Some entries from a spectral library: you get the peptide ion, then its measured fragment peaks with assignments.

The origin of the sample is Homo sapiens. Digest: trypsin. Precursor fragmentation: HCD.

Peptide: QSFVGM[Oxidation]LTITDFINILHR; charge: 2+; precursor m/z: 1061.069
120.082 24 immonium F
129.104 6
175.121 34 y1
198.089 8 b2-H2O
205.066 10 internal GM[Oxidation]
211.146 8
216.100 23 b2
310.215 7
312.181 32 y2
345.159 25 b3-H2O
346.145 8 b3-NH3
363.169 46 b3
401.188 7
417.217 16
425.267 48 y3
434.243 8 a4
444.230 9 b4-H2O
445.214 13 b4-NH3
462.238 11 b4
502.234 32 b5-NH3
519.264 7 b5
538.346 14 y4
585.279 7
649.271 30 b6-NH3
652.398 33 y5
715.384 7 b7-CH4SO
762.359 6 b7-NH3
765.479 21 y6
779.383 6 b7
799.420 6
830.454 7 y14²⁺
830.951 8 y14²⁺ iso1
845.394 15
848.485 6
862.421 7 b8-H2O
863.413 9 b8-NH3
879.988 7 y15²⁺
880.468 7
912.550 52 y7
954.025 6
958.481 7
976.500 7 b9-NH3
1012.555 7
1020.071 24
1020.566 46
1027.578 31 y8
1029.068 12 precursor-CH4SO²⁺
1029.574 24 precursor-CH4SO²⁺ iso1
1043.571 11
1044.058 16
1052.069 43 precursor-H2O²⁺
1052.565 89 precursor-NH3²⁺
1054.048 10
1128.627 100 y9
1241.715 45 y10
1342.760 71 y11
1455.844 42 y12
1538.895 9
1595.916 29
1596.912 33
1602.874 8 y13
1659.905 32 y14
1660.904 36 y14 iso1
1758.971 7 y15
Confidence in the match: secure

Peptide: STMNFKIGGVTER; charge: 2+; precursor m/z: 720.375
120.082 3 immonium F
127.299 2
129.104 15
143.083 4
157.135 4
161.093 4 a2
166.885 3
173.093 4
175.120 16 y1
185.166 7
189.088 14 b2
213.162 5
223.158 3
246.093 14 internal MN
260.199 4
302.120 7 b3-H2O
367.239 4
373.777 4
389.223 6
416.162 4 b4-H2O
434.173 17 b4
445.351 4
561.307 16 y5
574.298 6
579.346 5
581.246 14 b5
618.326 100 y6
626.334 16 y11²⁺
676.860 6 y12²⁺
711.865 18 precursor-NH3²⁺
731.412 69 y7
804.413 6 b7-H2O
822.421 18 b7
829.427 18
859.507 53 y8
943.474 6
1006.580 28 y9
1056.551 7
1120.617 18 y10
1121.635 7
1228.665 8
1229.628 6
1373.997 6
Confidence in the match: secure

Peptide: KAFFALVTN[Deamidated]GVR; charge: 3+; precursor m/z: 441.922
120.082 8 immonium F
129.104 8 internal GV-CO
155.119 3
157.099 2 internal GV
158.094 4 y1-NH3
171.078 1
173.130 3 internal VT-CO
175.120 13 y1
185.166 5 internal LV-CO
189.089 2 internal TN[Deamidated]-CO
191.120 2 internal AF-CO
197.167 3
200.141 2 b2
201.125 3 internal VT
213.162 2 internal LV
217.084 5 internal TN[Deamidated]
219.115 4 internal AF
265.143 2 y5-H2O²⁺
267.151 1 internal FF-CO
274.106 3 internal TN[Deamidated]G
274.148 3 y5²⁺
295.146 4 internal FF
296.174 3
314.183 3 y3-NH3
314.676 2 y6-H2O²⁺
329.200 3 b3-H2O
331.212 62 y3
345.179 1
347.211 5 b3
366.184 10 internal AFF
373.174 2 internal VTN[Deamidated]G
418.248 3
428.228 2 y4-H2O
429.215 2 y4-NH3
437.221 7 internal AFFA
446.239 32 y4
451.272 4
460.297 3
466.284 2 a4
479.269 5 internal FFAL
494.282 8 b4
503.262 3
529.277 2 y5-H2O
530.265 4 y5-NH3
531.334 4
537.323 6 a5
547.288 100 y5
557.274 1
565.318 40 b5
598.338 3 y11²⁺
614.334 3
628.346 6 y6-H2O
633.378 1
646.357 31 y6
650.409 9 a6
660.393 3 b6-H2O
669.402 2
678.403 51 b6
711.439 2
727.423 2
741.433 2 y7-H2O
759.441 3 y7
777.471 7 b7
812.472 1 y8-H2O
Confidence in the match: secure